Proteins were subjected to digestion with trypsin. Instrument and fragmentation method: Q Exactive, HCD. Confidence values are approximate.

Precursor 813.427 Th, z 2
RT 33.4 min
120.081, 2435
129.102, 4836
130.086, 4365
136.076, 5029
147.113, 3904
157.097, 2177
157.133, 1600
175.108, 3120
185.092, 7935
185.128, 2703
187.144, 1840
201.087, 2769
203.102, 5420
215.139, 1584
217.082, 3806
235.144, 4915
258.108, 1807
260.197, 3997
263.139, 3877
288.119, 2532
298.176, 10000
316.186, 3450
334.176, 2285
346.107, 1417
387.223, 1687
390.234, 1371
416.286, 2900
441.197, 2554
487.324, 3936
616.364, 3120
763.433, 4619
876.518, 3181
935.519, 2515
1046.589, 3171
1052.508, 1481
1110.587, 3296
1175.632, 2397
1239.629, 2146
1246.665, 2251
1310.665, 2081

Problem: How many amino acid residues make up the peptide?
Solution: Length: 15 residues.

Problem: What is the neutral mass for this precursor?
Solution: Neutral mass = 2 × (m/z − 1.00728) = 1624.839 Da.

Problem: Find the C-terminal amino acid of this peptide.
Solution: Residue: lysine (K).

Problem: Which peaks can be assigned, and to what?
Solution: 147.113 = y1 +K, 260.197 = y2 +I, 416.286 = y4 +GV, 487.324 = y5 +A, 616.364 = y6 +E, 763.433 = y7 +F, 876.518 = y8 +L, 1110.587 = y10 +SM[Oxidation], 1239.629 = y11 +E, 1310.665 = y12 +A, 203.102 = b2 +TT, 316.186 = b3 +L, 387.223 = b4 +A, 129.102 = y1-H2O, 130.086 = y1-NH3, 1046.589 = y10-CH4SO, 1175.632 = y11-CH4SO, 1246.665 = y12-CH4SO, 185.092 = b2-H2O, 298.176 = b3-H2O, 175.108 = a2, 157.097 = internal-GV, 157.133 = internal-LA-CO, 185.128 = internal-LA, 187.144 = internal-TL-CO, 201.087 = internal-AE, 215.139 = internal-TL, 217.082 = internal-ES, 258.108 = internal-EAG, 288.119 = internal-AES, 120.081 = F immonium

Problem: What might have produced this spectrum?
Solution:
* TTLAESM[Oxidation]LFEAGVIK (0.99)

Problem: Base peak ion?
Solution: m/z 298.176, ion b3-H2O, the first 3 residues (TTL), charge 1+ after loss of water.

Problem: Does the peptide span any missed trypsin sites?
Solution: It has none.

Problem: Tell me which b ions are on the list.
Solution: b2, b3 and b4.

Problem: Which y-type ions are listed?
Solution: y1, y2, y4, y5, y6, y7, y8, y10, y11 and y12.